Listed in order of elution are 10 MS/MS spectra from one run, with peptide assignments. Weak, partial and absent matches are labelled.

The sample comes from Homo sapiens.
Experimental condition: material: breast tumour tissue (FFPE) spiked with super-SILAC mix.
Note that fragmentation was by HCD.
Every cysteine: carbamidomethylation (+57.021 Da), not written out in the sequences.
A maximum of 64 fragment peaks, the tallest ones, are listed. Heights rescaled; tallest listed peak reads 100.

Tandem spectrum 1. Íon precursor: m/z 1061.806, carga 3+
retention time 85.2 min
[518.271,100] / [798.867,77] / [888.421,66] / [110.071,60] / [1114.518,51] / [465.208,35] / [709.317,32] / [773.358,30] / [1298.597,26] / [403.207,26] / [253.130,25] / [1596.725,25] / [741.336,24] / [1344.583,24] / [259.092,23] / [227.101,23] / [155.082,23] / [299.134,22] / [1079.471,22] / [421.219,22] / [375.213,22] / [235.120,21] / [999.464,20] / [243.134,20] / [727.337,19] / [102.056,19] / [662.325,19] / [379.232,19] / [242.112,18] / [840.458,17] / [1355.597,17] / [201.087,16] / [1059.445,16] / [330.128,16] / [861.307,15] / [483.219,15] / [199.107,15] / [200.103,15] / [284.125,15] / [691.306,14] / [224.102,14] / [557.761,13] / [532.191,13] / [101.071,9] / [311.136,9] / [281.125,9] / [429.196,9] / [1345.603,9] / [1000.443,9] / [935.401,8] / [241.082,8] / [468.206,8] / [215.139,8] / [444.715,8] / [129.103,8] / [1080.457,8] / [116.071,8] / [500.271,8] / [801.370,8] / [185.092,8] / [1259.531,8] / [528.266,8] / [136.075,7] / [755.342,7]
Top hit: LEEGVASDEEAEEAQPGSGPSPEPEGSPPAHP
Est. probability: 99%
Mods: none
Calculated mass: 3182.3800 Da
Intensity explained: 74%
Species: Homo sapiens
Residues whose order the peaks leave open: L1-E2, E3-G4, A6-D8, A11-E12, E13-Q15, P16-G19, P20-S21, P22-E23, P24-E25, G26-S27, P29-A30
Explained peaks: 518.271 -> y5 | 798.867 -> y17^2+ | 888.421 -> y9 | 110.071 -> H immonium | 1114.518 -> y11 | 773.358 -> y8-H2O | 1298.597 -> y13 | 403.207 -> y4-H2O | 253.130 -> y2 | 1596.725 -> y17 | 741.336 -> y16-H2O^2+ | 259.092 -> internal-EE | 227.101 -> internal-PE | 155.082 -> internal-PG | 299.134 -> internal-PGSG | 421.219 -> y4 | 235.120 -> y2-H2O | 243.134 -> b2 | 102.056 -> E immonium | 662.325 -> y7 | 242.112 -> internal-PGS | 201.087 -> internal-EA | 1059.445 -> b10 | 330.128 -> internal-EEA | 483.219 -> internal-PGSGPS | 199.107 -> internal-PE-CO | 200.103 -> internal-AQ | 284.125 -> internal-PEG | 224.102 -> internal-PGS-H2O | 557.761 -> y11^2+ | 101.071 -> Q immonium | 429.196 -> b4 | 241.082 -> internal-EE-H2O | 468.206 -> internal-PEGSP | 215.139 -> a2 | 444.715 -> y9^2+ | 116.071 -> y1 | 500.271 -> a5 | 801.370 -> b8 | 185.092 -> internal-PS | 1259.531 -> b12 | 528.266 -> b5

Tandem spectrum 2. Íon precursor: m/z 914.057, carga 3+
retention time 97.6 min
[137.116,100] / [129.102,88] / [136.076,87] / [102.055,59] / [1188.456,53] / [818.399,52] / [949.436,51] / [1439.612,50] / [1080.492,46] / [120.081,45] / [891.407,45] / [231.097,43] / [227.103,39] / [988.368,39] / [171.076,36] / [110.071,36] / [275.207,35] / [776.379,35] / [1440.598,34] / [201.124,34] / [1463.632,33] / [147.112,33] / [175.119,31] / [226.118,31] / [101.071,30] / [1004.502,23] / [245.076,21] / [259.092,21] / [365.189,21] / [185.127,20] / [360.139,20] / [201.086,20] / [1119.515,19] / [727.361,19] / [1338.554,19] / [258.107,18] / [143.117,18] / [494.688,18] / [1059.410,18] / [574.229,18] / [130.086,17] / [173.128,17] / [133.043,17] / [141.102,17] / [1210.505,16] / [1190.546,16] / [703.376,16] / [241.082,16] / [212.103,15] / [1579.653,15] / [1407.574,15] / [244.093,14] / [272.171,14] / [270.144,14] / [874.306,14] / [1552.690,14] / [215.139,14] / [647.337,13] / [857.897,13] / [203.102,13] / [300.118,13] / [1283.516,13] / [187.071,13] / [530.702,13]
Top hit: APQEM(ox)GDENAEITEEMMDQANDKK
Est. probability: 90%
Mods: oxidation on M5
Calculated mass: 2739.1310 Da
Intensity explained: 37%
Species: Homo sapiens
Residues whose order the peaks leave open: A1-N9, Q19-D22
Explained peaks: 129.102 -> y1-H2O | 102.055 -> E immonium | 1188.456 -> b11 | 818.399 -> y7 | 949.436 -> y8 | 1439.612 -> y12 | 1080.492 -> y9 | 988.368 -> b9 | 275.207 -> y2 | 147.112 -> y1 | 101.071 -> Q immonium | 360.139 -> internal-TEE | 1338.554 -> y11 | 1059.410 -> b10 | 130.086 -> y1-NH3 | 141.102 -> a2 | 703.376 -> y6 | 1552.690 -> y13 | 1283.516 -> b12-H2O

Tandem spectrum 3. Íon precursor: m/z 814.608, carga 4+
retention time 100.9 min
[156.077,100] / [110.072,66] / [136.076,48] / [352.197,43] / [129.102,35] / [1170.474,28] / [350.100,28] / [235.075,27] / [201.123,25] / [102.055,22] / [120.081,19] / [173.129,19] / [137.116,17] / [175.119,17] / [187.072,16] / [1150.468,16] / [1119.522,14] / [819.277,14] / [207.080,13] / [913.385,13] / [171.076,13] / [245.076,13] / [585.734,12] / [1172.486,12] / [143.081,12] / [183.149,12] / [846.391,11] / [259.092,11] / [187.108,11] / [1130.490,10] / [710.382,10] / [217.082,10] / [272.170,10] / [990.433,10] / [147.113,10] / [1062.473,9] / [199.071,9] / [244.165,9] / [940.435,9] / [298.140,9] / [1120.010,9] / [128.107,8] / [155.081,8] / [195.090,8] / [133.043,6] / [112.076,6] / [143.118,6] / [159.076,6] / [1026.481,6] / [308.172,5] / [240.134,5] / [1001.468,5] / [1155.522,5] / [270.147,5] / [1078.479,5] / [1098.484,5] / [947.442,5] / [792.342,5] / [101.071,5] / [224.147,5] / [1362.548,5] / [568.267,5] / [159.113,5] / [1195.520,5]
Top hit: M(ox)SDLSVIGHPIDSESKEDEPCSEETDPVH
Est. probability: 90%
Mods: oxidation on M1
Calculated mass: 3254.3867 Da
Intensity explained: 43%
Species: Homo sapiens
Residues whose order the peaks leave open: M1-S2, L4-H9, P10-E19, P20-C21, S22-E24, T25-D26, P27-V28
Explained peaks: 156.077 -> y1 | 110.072 -> H immonium | 352.197 -> y3 | 1170.474 -> y10 | 350.100 -> b3 | 235.075 -> b2 | 102.055 -> E immonium | 1150.468 -> y20^2+ | 207.080 -> a2 | 913.385 -> y8 | 171.076 -> b2-CH4SO | 585.734 -> y10^2+ | 133.043 -> C(cam) immonium | 308.172 -> internal-IGH | 568.267 -> y5

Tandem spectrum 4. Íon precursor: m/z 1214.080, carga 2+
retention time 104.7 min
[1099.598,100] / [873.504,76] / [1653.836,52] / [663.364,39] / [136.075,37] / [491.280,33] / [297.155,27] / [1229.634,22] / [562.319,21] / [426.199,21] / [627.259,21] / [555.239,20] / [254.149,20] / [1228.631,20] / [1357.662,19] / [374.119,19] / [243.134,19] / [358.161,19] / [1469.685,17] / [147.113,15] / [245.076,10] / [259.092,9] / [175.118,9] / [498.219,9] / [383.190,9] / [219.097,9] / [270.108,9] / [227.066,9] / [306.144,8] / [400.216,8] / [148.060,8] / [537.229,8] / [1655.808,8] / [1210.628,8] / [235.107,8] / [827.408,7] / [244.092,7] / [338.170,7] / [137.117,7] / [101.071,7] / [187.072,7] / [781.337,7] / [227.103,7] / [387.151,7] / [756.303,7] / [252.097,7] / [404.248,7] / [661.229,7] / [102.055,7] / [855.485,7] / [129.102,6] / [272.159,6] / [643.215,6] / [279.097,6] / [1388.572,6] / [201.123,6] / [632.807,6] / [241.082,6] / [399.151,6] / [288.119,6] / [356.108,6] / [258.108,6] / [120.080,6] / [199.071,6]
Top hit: GTLEDEEPAQEEPEPITASGSLK
Est. probability: 99%
Mods: none
Calculated mass: 2426.1337 Da
Intensity explained: 76%
Species: Homo sapiens
Residues whose order the peaks leave open: G1-L3, E4-E7, P8-Q10, P13-E14, P15-I16, G20-L22
Explained peaks: 1099.598 -> y11 | 873.504 -> y9 | 1653.836 -> y16 | 663.364 -> y7 | 491.280 -> y5 | 297.155 -> internal-PAQ | 1229.634 -> y12 isotope | 562.319 -> y6 | 426.199 -> internal-EPAQ | 627.259 -> b6-H2O | 555.239 -> internal-PAQEE | 254.149 -> b3-H2O | 1228.631 -> y12 | 1357.662 -> y13 | 374.119 -> internal-EDE | 243.134 -> internal-LE | 358.161 -> internal-LED | 147.113 -> y1 | 245.076 -> internal-ED | 259.092 -> internal-EE | 498.219 -> b5-H2O | 383.190 -> b4-H2O | 227.066 -> internal-ED-H2O | 1210.628 -> y12-H2O | 827.408 -> y16^2+ | 101.071 -> Q immonium | 227.103 -> internal-EP | 387.151 -> internal-QEE | 756.303 -> b7-H2O | 404.248 -> y4 | 102.055 -> E immonium | 855.485 -> y9-H2O | 129.102 -> y1-H2O | 272.159 -> b3 | 201.123 -> internal-SL | 241.082 -> internal-EE-H2O | 356.108 -> internal-EDE-H2O | 258.108 -> internal-QE

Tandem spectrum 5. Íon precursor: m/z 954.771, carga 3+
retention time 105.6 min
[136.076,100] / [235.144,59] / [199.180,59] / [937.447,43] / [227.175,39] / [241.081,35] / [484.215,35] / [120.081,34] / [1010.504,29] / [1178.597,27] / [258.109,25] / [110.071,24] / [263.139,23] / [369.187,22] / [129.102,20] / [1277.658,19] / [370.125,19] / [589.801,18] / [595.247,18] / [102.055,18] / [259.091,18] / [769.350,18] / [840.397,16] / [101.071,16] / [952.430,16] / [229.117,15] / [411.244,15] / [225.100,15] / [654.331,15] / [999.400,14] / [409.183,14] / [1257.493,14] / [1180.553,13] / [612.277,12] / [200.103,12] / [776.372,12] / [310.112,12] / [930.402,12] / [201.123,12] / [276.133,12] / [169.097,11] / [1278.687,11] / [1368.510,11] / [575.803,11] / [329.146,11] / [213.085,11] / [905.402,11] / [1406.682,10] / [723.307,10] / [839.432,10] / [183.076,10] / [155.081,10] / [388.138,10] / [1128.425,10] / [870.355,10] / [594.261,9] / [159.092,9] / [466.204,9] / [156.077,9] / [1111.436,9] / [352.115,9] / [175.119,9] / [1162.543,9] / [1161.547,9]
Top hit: LLFQEAHNGPAVEAQEEEEEQDHGVG
Est. probability: 99%
Mods: none
Calculated mass: 2861.2740 Da
Intensity explained: 46%
Species: Homo sapiens
Residues whose order the peaks leave open: F3-H7, N8-G9, P10-A11, A14-Q15, H23-G26
Explained peaks: 199.180 -> a2 | 227.175 -> b2 | 484.215 -> y5 | 120.081 -> F immonium | 1010.504 -> b9 | 1178.597 -> b11 | 110.071 -> H immonium | 369.187 -> y4 | 1277.658 -> b12 | 370.125 -> internal-EEE-H2O | 589.801 -> b11^2+ | 595.247 -> y6-NH3 | 102.055 -> E immonium | 101.071 -> Q immonium | 999.400 -> y9 | 409.183 -> internal-DHGV | 1257.493 -> y11 | 612.277 -> y6 | 310.112 -> internal-DHG | 1368.510 -> y12-NH3 | 329.146 -> internal-QEA | 1406.682 -> b13 | 723.307 -> y7-H2O | 839.432 -> b7 | 388.138 -> internal-EEE | 1128.425 -> y10 | 870.355 -> y8 | 594.261 -> y6-H2O | 466.204 -> y5-H2O

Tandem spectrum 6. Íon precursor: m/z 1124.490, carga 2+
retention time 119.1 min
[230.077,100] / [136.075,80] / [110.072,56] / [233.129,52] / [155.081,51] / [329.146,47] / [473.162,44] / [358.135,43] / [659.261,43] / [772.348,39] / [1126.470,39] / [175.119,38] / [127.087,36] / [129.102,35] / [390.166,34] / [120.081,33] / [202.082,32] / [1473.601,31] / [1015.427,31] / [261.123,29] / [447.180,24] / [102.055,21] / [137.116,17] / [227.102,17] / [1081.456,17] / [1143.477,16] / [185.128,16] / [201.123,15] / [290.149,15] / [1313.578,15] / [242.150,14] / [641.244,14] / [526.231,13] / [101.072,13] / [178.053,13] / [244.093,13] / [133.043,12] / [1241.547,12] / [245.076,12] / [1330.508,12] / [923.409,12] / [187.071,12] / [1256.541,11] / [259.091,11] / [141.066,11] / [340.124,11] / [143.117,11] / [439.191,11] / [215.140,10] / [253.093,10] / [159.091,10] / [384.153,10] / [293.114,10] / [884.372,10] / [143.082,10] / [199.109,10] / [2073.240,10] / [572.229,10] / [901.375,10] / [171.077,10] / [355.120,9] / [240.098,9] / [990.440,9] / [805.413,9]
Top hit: NDVGPYECGIQ(deam)NKLSVDHSD
Est. probability: 40%
Close rivals: NDVGPYECGIQN(deam)KLSVDHSD (confidence 35%); NDVGPYECGIQNKLSVDHSD as its M+1 isotope (confidence 15%)
Explained peaks (first sequence): 230.077 -> b2 | 136.075 -> Y immonium | 110.072 -> H immonium | 329.146 -> b3 | 473.162 -> y4 | 358.135 -> y3 | 659.261 -> y6 | 772.348 -> y7 | 390.166 -> internal-PYE | 202.082 -> a2 | 102.055 -> E immonium | 133.043 -> C(cam) immonium | 923.409 -> y16-NH3^2+ | 340.124 -> y3-H2O | 439.191 -> internal-SVDH | 572.229 -> y5

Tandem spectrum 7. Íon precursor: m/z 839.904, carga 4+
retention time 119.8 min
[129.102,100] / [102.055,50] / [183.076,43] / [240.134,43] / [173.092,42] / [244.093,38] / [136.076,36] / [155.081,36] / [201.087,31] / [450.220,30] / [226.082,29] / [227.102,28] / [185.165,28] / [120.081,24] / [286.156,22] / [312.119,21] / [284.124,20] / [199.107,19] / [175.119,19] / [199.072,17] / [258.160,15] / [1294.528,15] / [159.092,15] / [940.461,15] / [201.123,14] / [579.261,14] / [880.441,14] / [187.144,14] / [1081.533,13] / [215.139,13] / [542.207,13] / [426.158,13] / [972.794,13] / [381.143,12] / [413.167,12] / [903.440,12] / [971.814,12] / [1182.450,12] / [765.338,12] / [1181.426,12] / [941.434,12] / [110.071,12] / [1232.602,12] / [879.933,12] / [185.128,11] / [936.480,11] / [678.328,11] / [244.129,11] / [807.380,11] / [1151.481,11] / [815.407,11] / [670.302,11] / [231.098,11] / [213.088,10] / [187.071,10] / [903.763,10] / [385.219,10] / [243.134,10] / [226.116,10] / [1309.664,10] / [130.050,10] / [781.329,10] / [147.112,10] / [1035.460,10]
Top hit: EAENPEGEEKEAATLEVERPLPMEVEKN(deam)ST
Est. probability: 90%
Mods: deamidation on N28
Calculated mass: 3355.5613 Da
Intensity explained: 34%
Species: Homo sapiens
Residues whose order the peaks leave open: E1-A2, E3-N4, P5-T14, V17-L21, P22-M23, K27-T30
Explained peaks: 102.055 -> a1 | 183.076 -> b2-H2O | 173.092 -> a2 | 201.087 -> b2 | 450.220 -> y4 | 312.119 -> b3-H2O | 284.124 -> internal-PEG | 579.261 -> y5 | 880.441 -> y15^2+ isotope | 542.207 -> internal-PEGEE | 426.158 -> b4-H2O | 413.167 -> internal-PEGE | 971.814 -> y26^3+ | 879.933 -> y15^2+ | 936.480 -> y16^2+ | 678.328 -> y6 | 244.129 -> internal-AAT | 807.380 -> y7 | 815.407 -> y14^2+ | 670.302 -> internal-PEGEEK | 385.219 -> internal-VER | 1035.460 -> y9

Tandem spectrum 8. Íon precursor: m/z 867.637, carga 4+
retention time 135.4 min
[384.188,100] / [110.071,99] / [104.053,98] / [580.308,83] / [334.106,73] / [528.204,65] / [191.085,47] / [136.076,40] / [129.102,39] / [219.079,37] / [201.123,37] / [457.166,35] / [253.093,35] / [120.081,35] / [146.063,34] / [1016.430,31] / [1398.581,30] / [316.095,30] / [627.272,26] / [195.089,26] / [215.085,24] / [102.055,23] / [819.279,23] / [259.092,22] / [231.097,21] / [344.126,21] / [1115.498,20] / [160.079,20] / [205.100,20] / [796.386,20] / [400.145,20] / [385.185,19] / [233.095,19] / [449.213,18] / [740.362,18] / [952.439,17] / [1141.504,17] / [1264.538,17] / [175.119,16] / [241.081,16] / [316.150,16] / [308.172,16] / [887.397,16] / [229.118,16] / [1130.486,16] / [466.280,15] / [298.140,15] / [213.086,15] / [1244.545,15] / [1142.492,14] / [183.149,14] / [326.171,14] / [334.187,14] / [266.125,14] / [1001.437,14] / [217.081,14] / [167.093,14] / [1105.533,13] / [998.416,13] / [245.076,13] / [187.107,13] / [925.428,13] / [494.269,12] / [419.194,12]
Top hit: MSDLSVIGHPIDSESKEDEPCSEETDPVHDL
Est. probability: 90%
Mods: only the fixed ones
Calculated mass: 3466.5028 Da
Intensity explained: 46%
Species: Homo sapiens
Residues whose order the peaks leave open: M1-S2, L4-H9, P10-E19, P20-C21, S22-E23, T25-D26, P27-V28, H29-L31
Explained peaks: 384.188 -> y3 | 110.071 -> H immonium | 104.053 -> M immonium | 580.308 -> y5 | 334.106 -> b3 | 191.085 -> a2 | 219.079 -> b2 | 1398.581 -> y12 | 316.095 -> b3-H2O | 102.055 -> E immonium | 796.386 -> y7 | 449.213 -> internal-DPVH | 1141.504 -> y10 | 1264.538 -> y22^2+ | 316.150 -> internal-SDL | 308.172 -> internal-IGH | 229.118 -> y2-H2O | 298.140 -> internal-SDL-H2O | 326.171 -> internal-PID | 334.187 -> internal-PVH | 925.428 -> y8

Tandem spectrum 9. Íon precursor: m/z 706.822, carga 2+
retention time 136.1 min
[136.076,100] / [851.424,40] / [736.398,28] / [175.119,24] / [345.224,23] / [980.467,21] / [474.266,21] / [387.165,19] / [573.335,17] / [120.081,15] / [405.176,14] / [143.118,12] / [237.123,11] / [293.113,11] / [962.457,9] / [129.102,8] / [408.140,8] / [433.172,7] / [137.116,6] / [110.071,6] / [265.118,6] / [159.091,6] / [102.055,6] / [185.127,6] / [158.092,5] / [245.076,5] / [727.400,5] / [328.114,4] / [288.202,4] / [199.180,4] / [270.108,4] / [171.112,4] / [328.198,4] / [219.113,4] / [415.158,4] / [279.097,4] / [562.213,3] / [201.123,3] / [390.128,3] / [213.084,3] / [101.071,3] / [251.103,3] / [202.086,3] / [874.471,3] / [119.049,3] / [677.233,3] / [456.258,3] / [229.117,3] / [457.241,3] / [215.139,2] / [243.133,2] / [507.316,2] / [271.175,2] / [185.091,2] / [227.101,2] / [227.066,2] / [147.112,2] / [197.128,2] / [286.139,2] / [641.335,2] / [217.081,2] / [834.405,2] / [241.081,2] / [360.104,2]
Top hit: (pyro)-QGTYEDYVEGLR
Est. probability: 99%
Mods: cyclisation to pyroglutamate on the N-terminus
Calculated mass: 1411.6256 Da
Intensity explained: 78%
Species: Homo sapiens
Residues whose order the peaks leave open: Q1-T3
Explained peaks: 136.076 -> Y immonium | 851.424 -> y7 | 736.398 -> y6 | 175.119 -> y1 | 345.224 -> y3 | 980.467 -> y8 | 474.266 -> y4 | 573.335 -> y5 | 405.176 -> a4 | 143.118 -> internal-GL-CO | 237.123 -> internal-TY-CO | 293.113 -> internal-YE | 962.457 -> y8-H2O | 408.140 -> internal-YED | 433.172 -> b4 | 265.118 -> internal-TY | 102.055 -> E immonium | 158.092 -> y1-NH3 | 245.076 -> internal-ED | 288.202 -> y2 | 270.108 -> b3 | 171.112 -> internal-GL | 328.198 -> y3-NH3 | 415.158 -> b4-H2O | 279.097 -> internal-DY | 562.213 -> b5 | 201.123 -> internal-VE-CO | 390.128 -> internal-YED-H2O | 101.071 -> Q immonium | 251.103 -> internal-DY-CO | 456.258 -> y4-H2O | 229.117 -> internal-VE | 457.241 -> y4-NH3 | 271.175 -> y2-NH3 | 227.066 -> internal-ED-H2O | 286.139 -> internal-VEG | 217.081 -> internal-ED-CO | 834.405 -> y7-NH3

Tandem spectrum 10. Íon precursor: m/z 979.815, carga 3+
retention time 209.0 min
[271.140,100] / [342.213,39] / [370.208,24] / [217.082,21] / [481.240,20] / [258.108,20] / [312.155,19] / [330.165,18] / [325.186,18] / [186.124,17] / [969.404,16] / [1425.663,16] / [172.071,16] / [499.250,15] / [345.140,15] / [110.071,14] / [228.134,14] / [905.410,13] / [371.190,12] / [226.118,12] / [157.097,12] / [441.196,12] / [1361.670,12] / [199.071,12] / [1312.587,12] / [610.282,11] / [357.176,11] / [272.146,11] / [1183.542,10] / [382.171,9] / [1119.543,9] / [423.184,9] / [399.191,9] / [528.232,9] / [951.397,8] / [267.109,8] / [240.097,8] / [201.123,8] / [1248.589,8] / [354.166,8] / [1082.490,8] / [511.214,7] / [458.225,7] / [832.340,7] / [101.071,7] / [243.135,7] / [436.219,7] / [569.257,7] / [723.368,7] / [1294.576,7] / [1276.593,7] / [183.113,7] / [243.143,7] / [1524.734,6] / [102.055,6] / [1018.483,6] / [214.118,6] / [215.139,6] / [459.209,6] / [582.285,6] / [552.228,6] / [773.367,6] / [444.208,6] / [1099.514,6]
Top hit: VGNVQELSELSEQVLETLHDAM(ox)HETL
Est. probability: 90%
Mods: oxidation on M22
Calculated mass: 2936.4073 Da
Intensity explained: 63%
Species: Homo sapiens
Residues whose order the peaks leave open: V1-G2, Q5-L7, S8-Q13, H19-M22, H23-L26
Explained peaks: 271.140 -> b3 | 342.213 -> a4 | 370.208 -> b4 | 481.240 -> b5-NH3 | 312.155 -> internal-ELS-H2O | 330.165 -> internal-ELS | 969.404 -> y8 | 1425.663 -> y12 | 499.250 -> y4 | 345.140 -> internal-SEQ | 110.071 -> H immonium | 905.410 -> y8-CH4SO | 371.190 -> internal-QEL | 157.097 -> b2 | 1361.670 -> y12-CH4SO | 1312.587 -> y11 | 610.282 -> b6-NH3 | 357.176 -> internal-VQE | 1183.542 -> y10 | 1119.543 -> y10-CH4SO | 951.397 -> y8-H2O | 1248.589 -> y11-CH4SO | 1082.490 -> y9 | 458.225 -> internal-QELS | 101.071 -> Q immonium | 723.368 -> b7-NH3 | 1294.576 -> y11-H2O | 243.143 -> a3 | 1524.734 -> y13 | 102.055 -> E immonium | 215.139 -> y2-H2O | 459.209 -> internal-ELSE | 582.285 -> y5-CH4SO | 444.208 -> internal-SEQV | 1099.514 -> y19^2+